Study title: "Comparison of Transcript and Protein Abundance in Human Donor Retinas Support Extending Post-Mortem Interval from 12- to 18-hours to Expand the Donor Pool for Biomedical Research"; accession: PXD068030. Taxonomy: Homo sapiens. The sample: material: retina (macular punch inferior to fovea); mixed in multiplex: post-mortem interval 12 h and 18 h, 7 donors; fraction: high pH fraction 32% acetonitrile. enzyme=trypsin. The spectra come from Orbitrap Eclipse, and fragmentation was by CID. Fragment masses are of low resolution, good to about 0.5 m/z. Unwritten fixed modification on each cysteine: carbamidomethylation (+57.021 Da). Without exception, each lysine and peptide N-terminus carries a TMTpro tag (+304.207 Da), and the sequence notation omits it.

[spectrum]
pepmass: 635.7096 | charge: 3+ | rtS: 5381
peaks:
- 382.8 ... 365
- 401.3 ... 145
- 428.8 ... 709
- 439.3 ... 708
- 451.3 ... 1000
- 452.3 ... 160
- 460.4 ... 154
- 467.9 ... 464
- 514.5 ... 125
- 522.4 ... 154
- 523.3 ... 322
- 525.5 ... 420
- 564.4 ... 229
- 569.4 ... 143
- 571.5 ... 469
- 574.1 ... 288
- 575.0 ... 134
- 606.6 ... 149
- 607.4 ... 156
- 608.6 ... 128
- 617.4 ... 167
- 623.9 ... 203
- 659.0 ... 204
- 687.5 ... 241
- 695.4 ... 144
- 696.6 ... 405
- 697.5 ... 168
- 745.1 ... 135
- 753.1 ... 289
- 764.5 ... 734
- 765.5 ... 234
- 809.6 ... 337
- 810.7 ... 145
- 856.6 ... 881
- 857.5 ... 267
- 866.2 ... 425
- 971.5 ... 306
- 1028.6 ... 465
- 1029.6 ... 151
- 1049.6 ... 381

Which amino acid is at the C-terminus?
Arginine [R].

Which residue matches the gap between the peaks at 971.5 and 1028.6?
The step is 57.1; glycine (G) has residue mass 57.0 and matches it.

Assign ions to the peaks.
{"y8": 856.6, "b4": 764.5, "y8 2+": 428.8, "y5 or y11 2+": 571.5, "y10": 1028.6, "b14 2+": 866.2, "b7 2+": 525.5, "b11 2+": 696.6, "b7": 1049.6, "b13 2+": 809.6, "b2": 523.3, "y9": 971.5, "b12 2+": 753.1, "b8 2+": 574.1, "y8 isotope": 857.5, "b11-H2O 2+": 687.5, "b4 isotope": 765.5, "b10-H2O 2+": 659.0, "b9 2+": 617.4, "y10 isotope": 1029.6, "y3": 401.3}

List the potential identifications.
FALQLGDPSTGLLIR (confidence 99%)